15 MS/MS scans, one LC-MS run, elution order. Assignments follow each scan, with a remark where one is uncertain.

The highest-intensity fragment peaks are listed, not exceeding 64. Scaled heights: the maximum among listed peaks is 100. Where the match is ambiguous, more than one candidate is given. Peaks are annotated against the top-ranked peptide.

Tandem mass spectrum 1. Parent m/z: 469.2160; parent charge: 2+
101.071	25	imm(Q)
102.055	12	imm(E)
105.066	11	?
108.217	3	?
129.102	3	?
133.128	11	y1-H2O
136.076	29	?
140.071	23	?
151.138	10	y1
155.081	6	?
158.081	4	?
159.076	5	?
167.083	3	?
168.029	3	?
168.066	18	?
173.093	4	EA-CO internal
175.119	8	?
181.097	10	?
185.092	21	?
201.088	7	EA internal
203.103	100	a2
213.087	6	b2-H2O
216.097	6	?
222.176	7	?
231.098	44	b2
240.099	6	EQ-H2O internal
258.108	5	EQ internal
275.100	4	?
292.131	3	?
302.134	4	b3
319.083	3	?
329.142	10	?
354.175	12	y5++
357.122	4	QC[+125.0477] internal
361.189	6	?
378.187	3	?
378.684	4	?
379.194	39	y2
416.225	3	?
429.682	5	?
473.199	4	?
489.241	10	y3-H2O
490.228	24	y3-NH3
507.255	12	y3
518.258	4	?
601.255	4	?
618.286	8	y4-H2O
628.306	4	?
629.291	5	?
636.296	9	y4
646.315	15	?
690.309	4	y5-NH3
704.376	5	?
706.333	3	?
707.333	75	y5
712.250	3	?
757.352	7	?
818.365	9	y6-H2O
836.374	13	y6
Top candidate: TEAEQC[+125.0477]K[+4.0251]
Conf.: 90%

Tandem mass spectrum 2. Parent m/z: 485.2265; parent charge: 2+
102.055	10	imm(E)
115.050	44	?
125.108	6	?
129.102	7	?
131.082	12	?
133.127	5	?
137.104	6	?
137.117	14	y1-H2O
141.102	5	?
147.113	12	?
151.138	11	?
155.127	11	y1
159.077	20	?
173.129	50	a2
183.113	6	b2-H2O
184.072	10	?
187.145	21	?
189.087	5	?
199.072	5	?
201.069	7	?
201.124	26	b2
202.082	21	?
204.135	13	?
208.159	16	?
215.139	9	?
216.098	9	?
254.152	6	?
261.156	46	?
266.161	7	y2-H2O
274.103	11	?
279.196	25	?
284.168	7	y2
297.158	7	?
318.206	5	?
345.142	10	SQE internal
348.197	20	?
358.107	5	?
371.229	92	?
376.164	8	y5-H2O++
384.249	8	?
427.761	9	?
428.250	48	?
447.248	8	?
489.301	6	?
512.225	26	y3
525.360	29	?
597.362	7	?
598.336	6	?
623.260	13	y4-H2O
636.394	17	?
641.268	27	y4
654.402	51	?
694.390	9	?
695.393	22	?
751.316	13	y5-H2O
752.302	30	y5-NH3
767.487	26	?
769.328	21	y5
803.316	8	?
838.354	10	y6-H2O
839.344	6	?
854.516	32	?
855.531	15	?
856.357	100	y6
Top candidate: LSQEC[+125.0477]EK[+8.0142]
Conf.: 90%

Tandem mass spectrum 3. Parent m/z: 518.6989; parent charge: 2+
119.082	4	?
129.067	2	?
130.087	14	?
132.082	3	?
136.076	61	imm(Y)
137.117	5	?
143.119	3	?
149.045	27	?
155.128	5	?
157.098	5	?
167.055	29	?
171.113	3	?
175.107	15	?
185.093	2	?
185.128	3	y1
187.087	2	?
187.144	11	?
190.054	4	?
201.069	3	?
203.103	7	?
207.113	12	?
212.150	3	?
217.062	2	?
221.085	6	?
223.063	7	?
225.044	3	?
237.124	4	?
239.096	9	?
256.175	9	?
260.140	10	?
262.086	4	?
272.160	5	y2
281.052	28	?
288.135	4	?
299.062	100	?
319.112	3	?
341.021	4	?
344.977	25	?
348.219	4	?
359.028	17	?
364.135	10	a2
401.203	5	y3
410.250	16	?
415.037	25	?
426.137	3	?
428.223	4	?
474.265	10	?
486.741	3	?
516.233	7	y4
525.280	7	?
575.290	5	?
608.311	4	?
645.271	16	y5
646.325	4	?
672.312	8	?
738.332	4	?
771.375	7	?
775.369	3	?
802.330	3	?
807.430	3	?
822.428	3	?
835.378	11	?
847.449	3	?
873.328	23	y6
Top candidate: YC[+125.0477]EDESR[+10.0083]
Conf.: 90%

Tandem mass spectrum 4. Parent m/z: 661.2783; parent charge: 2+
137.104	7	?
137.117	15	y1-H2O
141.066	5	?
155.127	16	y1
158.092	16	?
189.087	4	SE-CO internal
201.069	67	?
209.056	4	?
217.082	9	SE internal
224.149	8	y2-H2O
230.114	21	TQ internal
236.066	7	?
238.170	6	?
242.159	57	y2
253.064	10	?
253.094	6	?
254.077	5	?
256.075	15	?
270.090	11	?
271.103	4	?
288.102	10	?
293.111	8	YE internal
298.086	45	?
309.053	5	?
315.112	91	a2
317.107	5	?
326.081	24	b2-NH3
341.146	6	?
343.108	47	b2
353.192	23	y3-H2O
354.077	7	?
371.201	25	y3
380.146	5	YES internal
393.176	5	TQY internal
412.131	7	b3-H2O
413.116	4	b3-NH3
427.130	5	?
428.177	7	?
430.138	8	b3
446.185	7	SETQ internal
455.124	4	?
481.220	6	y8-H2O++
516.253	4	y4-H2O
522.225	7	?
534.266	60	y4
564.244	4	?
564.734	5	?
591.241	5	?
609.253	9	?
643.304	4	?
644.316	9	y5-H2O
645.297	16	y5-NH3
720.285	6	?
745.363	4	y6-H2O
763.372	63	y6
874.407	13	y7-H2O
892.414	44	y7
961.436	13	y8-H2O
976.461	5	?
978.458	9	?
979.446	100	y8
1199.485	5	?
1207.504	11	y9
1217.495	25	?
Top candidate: NC[+125.0477]SETQYESK[+8.0142]
Conf.: 90%

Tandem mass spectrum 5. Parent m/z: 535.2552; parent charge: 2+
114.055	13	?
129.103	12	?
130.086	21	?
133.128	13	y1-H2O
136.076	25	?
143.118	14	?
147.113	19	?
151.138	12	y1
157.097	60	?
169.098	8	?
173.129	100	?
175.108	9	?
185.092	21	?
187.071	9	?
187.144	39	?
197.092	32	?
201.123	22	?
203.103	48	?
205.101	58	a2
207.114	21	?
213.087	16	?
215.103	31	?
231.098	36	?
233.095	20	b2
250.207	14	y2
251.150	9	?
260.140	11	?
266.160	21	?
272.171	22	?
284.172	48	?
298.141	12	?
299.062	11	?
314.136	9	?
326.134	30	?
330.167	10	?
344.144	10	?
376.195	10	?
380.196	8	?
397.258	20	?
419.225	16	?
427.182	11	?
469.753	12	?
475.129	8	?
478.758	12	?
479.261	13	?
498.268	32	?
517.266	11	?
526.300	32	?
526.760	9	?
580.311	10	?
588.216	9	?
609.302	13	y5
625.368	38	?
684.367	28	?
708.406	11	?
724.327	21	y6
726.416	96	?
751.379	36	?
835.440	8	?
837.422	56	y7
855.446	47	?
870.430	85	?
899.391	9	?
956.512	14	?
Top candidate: TMLDEDDVK(+4.03)
Conf.: 80%

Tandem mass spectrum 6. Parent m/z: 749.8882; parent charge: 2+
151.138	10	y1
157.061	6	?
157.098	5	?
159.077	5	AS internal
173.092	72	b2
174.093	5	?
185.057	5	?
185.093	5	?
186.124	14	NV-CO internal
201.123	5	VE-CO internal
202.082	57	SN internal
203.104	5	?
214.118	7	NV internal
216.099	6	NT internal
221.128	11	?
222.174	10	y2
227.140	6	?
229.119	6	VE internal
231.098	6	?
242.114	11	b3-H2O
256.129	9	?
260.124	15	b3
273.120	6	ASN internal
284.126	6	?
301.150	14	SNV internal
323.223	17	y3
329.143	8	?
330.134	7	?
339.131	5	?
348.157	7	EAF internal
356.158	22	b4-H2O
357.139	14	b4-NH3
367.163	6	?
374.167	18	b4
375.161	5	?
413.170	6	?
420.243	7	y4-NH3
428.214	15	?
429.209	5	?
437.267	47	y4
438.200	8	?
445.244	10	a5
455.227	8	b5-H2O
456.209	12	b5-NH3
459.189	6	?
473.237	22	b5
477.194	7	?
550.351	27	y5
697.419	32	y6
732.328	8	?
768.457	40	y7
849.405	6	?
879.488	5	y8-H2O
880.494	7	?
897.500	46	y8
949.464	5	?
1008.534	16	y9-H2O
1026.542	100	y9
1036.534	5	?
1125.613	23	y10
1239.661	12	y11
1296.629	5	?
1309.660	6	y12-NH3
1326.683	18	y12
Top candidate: TASNVEEAFINTAK(+4.03)
Conf.: 99%
Mods: a SILAC label on K14 | Precursor mass error: +0.4 ppm | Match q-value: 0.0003

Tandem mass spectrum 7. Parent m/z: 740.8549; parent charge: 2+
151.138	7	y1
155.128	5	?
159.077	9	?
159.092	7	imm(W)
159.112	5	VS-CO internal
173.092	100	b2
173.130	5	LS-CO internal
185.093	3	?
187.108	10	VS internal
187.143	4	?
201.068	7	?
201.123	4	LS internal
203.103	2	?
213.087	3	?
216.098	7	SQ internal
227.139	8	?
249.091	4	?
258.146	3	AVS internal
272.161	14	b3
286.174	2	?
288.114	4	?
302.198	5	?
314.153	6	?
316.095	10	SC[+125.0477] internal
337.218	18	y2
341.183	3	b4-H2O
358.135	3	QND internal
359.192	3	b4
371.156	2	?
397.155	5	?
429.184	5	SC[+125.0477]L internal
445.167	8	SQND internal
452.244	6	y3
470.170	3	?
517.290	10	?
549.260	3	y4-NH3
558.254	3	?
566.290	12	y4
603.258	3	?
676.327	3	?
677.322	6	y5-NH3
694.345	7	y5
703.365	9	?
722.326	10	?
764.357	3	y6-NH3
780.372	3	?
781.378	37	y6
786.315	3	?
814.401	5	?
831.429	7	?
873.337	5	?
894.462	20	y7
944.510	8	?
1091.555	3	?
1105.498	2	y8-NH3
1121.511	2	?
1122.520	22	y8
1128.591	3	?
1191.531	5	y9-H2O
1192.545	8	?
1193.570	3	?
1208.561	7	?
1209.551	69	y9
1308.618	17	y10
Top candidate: TAVSC[+125.0477]LSQNDWK[+4.0251]
Conf.: 90%

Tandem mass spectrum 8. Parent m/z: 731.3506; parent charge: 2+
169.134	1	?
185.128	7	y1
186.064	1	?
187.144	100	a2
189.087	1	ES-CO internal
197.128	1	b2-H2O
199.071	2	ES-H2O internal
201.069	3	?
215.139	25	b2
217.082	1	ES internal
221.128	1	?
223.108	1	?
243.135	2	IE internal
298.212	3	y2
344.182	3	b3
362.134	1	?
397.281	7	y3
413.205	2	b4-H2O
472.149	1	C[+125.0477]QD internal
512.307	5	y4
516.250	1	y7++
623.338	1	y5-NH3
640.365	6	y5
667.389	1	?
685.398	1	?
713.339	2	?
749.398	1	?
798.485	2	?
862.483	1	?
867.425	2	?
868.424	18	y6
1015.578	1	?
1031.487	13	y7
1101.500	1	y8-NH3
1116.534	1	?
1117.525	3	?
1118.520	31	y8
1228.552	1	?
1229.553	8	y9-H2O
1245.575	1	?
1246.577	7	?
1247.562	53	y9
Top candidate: TIESYC[+125.0477]QDVLR[+10.0083]
Conf.: 90%

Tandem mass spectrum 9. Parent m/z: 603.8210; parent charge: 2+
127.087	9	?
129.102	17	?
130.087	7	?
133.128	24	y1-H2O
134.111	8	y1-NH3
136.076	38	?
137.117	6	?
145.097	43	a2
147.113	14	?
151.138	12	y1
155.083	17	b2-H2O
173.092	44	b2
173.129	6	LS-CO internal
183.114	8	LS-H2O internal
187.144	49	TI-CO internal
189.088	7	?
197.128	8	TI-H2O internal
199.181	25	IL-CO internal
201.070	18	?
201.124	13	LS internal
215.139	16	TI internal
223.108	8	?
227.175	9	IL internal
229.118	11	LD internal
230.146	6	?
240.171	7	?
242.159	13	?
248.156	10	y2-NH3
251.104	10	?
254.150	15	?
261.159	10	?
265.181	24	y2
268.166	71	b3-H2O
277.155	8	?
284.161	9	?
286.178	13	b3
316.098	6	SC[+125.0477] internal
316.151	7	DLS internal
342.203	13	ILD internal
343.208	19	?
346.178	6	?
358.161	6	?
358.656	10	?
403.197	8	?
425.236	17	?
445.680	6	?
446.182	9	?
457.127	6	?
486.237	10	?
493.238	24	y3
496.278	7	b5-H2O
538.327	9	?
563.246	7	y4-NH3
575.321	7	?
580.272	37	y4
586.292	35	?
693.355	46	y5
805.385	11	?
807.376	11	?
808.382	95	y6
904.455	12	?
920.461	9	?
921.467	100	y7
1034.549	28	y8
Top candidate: ATILDLSC[+125.0477]NK[+4.0251]
Conf.: 90%

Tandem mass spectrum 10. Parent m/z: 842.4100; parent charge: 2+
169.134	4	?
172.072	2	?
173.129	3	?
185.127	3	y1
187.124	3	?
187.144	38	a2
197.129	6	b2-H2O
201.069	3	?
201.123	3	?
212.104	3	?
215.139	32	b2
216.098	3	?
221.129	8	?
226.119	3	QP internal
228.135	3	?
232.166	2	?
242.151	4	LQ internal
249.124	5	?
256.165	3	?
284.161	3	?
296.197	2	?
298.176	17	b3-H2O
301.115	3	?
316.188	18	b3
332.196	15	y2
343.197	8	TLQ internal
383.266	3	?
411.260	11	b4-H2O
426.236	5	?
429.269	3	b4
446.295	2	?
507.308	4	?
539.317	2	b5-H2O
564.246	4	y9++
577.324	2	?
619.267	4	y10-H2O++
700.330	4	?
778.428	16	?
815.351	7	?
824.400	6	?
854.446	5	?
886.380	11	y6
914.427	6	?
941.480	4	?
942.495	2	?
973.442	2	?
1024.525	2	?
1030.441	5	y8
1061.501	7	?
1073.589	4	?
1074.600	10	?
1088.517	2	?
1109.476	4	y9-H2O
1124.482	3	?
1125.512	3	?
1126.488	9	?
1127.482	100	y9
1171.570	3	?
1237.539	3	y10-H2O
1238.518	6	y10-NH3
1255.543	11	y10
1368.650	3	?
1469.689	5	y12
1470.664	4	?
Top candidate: TITLQPGSPC[+125.0477]NDFR[+10.0083]
Conf.: 90%

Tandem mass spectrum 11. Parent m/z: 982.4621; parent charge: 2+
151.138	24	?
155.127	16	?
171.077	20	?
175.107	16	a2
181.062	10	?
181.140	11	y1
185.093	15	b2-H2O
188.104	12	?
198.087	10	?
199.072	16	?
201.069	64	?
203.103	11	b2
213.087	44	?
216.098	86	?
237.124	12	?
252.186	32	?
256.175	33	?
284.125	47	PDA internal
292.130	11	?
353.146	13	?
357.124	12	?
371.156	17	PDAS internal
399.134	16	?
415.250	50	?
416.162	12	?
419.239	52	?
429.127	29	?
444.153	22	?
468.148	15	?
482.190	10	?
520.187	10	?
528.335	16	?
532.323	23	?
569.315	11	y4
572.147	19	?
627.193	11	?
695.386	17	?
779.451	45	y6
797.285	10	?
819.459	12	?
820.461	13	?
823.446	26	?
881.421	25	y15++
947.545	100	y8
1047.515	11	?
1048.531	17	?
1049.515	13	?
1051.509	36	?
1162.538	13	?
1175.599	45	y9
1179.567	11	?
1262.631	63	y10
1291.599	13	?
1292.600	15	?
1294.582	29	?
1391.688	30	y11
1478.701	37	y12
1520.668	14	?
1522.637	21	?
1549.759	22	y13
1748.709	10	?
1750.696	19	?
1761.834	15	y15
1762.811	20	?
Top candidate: TTPDASESC[+125.0477]PAPLTTWR[+6.0201]
Conf.: 90%

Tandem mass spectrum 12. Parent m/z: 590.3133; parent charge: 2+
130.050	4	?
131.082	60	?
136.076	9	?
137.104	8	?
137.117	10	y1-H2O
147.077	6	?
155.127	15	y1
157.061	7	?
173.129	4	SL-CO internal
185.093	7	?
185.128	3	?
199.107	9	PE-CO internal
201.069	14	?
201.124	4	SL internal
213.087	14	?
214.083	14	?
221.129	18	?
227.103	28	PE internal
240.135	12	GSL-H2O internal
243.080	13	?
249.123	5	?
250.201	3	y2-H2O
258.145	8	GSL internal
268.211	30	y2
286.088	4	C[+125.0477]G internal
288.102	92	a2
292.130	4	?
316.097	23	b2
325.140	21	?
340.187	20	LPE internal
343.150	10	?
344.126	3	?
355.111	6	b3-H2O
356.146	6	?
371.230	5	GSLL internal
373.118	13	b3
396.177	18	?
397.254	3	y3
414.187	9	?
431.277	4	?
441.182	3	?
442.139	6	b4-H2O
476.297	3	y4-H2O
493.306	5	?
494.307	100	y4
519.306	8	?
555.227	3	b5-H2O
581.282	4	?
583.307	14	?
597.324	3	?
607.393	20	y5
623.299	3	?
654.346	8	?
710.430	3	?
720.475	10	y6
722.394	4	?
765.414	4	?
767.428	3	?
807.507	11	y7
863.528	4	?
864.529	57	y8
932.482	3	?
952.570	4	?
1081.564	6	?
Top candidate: SC[+125.0477]GSLLPELK[+8.0142]
Conf.: 90%

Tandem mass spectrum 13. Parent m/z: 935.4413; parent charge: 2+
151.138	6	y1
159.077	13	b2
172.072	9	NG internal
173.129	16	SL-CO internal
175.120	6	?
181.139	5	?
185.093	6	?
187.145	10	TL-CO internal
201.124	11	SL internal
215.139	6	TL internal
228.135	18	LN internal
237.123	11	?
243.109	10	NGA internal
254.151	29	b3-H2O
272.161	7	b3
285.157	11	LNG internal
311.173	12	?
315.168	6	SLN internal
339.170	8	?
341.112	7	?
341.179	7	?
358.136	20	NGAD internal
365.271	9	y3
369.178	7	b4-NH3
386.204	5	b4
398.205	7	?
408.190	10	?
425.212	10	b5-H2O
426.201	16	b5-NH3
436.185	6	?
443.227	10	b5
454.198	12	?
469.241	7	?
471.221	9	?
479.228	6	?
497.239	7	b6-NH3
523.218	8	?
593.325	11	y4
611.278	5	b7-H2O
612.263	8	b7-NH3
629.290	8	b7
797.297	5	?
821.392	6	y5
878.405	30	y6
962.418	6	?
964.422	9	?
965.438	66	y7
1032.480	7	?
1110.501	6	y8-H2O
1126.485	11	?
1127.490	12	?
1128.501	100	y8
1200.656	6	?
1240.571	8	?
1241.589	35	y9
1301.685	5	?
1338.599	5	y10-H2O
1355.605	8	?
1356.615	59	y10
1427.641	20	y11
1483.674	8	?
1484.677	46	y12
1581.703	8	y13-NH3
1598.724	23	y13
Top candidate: ASLNGADIYSGC[+125.0477]C[+125.0477]TLK[+4.0251]
Conf.: 90%

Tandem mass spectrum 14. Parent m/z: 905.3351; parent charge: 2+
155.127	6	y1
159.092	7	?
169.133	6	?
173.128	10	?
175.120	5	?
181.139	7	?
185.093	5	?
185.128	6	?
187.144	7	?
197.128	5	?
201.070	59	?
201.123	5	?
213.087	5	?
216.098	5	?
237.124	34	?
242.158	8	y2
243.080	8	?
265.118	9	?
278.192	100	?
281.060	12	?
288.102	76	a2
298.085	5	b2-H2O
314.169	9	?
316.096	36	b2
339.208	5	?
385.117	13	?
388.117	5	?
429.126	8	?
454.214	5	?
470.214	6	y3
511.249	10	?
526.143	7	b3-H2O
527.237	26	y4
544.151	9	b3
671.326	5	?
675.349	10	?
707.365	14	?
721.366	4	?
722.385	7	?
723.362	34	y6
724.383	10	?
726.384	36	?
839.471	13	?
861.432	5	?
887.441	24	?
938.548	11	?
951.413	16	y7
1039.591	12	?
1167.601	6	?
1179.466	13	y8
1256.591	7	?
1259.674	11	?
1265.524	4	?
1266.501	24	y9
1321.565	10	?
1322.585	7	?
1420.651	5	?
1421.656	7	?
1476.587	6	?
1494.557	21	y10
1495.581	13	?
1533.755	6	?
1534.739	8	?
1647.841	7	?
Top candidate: SC[+125.0477]C[+125.0477]SC[+125.0477]C[+125.0477]PVGC[+125.0477]SK[+8.0142]
Conf.: 90%

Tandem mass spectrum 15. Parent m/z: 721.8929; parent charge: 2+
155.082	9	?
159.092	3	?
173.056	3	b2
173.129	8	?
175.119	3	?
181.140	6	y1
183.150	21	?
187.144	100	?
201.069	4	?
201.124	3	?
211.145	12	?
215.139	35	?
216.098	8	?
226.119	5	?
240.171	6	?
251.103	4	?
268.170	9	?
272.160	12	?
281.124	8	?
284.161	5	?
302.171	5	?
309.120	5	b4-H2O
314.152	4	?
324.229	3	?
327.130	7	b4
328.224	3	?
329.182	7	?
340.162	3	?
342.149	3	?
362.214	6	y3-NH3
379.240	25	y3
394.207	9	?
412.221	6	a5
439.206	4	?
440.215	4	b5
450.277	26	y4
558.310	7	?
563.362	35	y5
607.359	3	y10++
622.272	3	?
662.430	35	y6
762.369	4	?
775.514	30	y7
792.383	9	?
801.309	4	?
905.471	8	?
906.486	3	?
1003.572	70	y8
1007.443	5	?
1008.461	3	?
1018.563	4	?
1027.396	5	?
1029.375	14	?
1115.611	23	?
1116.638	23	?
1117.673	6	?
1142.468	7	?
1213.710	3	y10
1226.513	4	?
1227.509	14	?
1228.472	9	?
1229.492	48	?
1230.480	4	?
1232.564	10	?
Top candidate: GDGPIC[+125.0477]LVLAPTR[+6.0201]
Conf.: 90%

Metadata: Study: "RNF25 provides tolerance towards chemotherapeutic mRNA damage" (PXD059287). The sample is from Homo sapiens. The study asks how cells tolerate RNA damage caused by the chemotherapeutic nucleoside analogue azacytidine, and identifies RNF25 as a resistance factor and GCN1/GCN2 as mediators of the integrated stress response. Triple-SILAC-labelled HAP1 cells of different genotypes (control AAVS, RNF25, GCN1 or GCN2 knockout) were treated with cytidine or azacytidine for 4 hours. Labels were pooled, and ubiquitylome (diGly) and phosphoproteome enrichments were analysed. Experimental condition: strain: HAP1; material: cells; dose: 5 µM; time: 4 hours; extract: diGly (ubiquitin remnant) peptide enrichment. The digest was prepared with trypsin. Tandem mass spectra were obtained on Q Exactive Plus by means of HCD fragmentation.